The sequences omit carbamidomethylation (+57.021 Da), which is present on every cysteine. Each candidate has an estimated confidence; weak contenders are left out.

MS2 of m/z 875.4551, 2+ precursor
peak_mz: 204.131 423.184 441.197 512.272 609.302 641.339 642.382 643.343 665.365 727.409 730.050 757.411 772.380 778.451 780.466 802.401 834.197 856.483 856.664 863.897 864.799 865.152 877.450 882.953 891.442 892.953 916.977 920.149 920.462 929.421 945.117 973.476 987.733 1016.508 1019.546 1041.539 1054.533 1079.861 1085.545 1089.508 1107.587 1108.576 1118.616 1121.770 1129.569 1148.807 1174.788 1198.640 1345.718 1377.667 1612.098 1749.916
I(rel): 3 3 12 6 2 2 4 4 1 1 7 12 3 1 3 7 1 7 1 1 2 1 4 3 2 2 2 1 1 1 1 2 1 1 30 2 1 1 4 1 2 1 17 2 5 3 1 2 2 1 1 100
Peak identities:
643.34: y5+
772.38: y6+
1085.55: y9+
1198.64: y10+
1345.72: y11+
665.37: b6+
778.45: b7+
1107.59: b10+
1749.92: p+
Best candidate: VSAFFLLEAEPEEIR
Match confidence: high, 90%
Molecular formula: C81H124N18O25; Calculated mass: 1748.8985 Da; Precursor error: -1.6 ppm; Explained intensity: 42%; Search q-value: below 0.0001; Protein: Adenylate kinase (adkA, A0A1N5VZU7); Location: 104-118; Protein's organism: Cuniculiplasma divulgatum

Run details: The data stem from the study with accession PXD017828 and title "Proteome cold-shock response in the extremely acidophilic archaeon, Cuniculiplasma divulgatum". Material from Cuniculiplasma divulgatum was analysed. Cells bead-beaten in ammonium bicarbonate with protease inhibitors; RapiGest denaturation, DTT/iodoacetamide, overnight trypsin digestion; glycophosphorylase B standard spiked; nanoACQUITY UPLC with SYNAPT G2-Si label-free quantification. Sample details: strain: S5 (JCM 30642T); material: cells; medium: modified DSMZ medium 88. Proteolytic enzyme: trypsin.